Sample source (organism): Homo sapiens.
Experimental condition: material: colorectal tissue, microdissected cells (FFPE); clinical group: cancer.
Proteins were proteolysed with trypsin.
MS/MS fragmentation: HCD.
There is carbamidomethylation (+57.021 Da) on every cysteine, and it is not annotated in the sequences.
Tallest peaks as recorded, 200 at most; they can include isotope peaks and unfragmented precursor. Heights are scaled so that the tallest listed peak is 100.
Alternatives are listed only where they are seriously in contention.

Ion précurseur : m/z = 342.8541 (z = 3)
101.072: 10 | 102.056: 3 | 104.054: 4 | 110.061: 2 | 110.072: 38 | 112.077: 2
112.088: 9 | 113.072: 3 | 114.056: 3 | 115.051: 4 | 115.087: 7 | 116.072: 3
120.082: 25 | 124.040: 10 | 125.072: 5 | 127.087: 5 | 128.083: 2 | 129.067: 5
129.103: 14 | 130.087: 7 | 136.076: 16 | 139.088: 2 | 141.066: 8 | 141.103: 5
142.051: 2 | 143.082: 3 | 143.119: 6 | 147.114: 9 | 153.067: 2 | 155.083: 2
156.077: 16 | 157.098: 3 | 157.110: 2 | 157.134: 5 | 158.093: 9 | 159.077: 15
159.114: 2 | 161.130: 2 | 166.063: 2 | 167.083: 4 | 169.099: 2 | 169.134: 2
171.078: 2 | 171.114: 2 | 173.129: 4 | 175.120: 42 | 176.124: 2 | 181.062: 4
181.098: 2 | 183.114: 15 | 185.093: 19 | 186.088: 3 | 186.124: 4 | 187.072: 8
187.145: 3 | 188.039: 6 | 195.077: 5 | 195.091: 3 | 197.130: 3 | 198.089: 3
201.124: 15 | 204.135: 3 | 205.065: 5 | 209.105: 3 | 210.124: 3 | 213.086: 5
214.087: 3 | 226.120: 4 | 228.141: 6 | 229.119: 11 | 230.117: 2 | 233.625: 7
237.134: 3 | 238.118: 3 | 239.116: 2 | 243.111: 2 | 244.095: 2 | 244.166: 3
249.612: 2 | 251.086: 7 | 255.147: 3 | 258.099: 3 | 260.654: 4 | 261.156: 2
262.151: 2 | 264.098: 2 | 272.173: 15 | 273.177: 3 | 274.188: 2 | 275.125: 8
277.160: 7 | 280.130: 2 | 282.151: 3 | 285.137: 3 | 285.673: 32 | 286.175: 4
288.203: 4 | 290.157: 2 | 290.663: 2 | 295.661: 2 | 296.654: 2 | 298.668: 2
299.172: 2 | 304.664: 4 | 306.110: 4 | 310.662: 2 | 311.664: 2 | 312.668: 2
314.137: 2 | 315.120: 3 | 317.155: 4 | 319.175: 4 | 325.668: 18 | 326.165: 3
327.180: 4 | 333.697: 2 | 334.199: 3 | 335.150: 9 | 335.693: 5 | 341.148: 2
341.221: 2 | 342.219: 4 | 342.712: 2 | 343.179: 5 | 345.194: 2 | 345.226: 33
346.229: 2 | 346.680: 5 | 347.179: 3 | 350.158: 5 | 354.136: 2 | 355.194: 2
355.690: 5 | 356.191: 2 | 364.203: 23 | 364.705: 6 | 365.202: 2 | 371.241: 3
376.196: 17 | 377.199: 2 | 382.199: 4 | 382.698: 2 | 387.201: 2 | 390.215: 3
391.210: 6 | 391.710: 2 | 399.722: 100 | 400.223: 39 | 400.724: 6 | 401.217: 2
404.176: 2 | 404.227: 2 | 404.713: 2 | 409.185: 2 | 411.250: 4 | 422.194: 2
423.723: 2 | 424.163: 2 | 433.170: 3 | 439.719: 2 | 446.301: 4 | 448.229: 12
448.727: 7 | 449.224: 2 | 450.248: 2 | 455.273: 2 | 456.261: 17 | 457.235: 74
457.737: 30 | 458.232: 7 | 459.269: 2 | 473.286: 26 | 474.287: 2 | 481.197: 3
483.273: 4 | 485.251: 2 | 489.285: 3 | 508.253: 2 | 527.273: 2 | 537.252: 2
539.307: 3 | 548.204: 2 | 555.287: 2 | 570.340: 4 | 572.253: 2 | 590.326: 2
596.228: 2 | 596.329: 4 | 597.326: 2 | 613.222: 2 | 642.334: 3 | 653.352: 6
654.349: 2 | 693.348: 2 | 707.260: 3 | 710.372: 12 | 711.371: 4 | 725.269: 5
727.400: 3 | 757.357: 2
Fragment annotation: immonium Q at 101.072; immonium R-NH3 at 112.088; y(1)-H2O at 157.110; y(1)-NH3 at 158.093; y(1) at 175.120; y(1) M+1 at 176.124; int AGG at 186.088; a(2) at 201.124; b(2) at 229.119; int GGQ at 243.111; int DAG at 244.095; y(2)-NH3 at 255.147; y(2) at 272.173; y(2) M+1 at 273.177; y(5)-NH3^2 at 298.668; y(5)-NH3^2 M+1 at 299.172; y(6)-NH3^2 at 327.180; y(6)^2 at 335.693; y(7)-NH3^2 at 355.690; y(7)-NH3^2 M+1 at 356.191; y(7)^2 at 364.203; y(7)^2 M+1 at 364.705; y(8)-NH3^2 at 391.210; y(8)-NH3^2 M+1 at 391.710; y(8)^2 at 399.722; y(8)^2 M+1 at 400.223; y(8)^2 M+2 at 400.724; y(3)-NH3 at 411.250; y(9)-H2O^2 at 448.229; y(9)-H2O^2 M+1 at 448.727; y(9)-H2O^2 M+2 at 449.224; y(9)^2 at 457.235; y(9)^2 M+1 at 457.737; y(4)-NH3 at 539.307; y(5)-NH3 at 596.329; y(5)-NH3 M+1 at 597.326; y(6)-NH3 at 653.352; y(7)-NH3 at 710.372; y(7)-NH3 M+1 at 711.371; y(7) at 727.400
Candidates, best first:
1. LDAGGGQRPR (prob. 0.99)
Modified residues: none
Molecular formula: C41H71N17O14
Calculated monoisotopic mass: 1025.5366 Da
Intensity explained: 39%
From protein: 2-aminoethanethiol dioxygenase (ADO, Q96SZ5)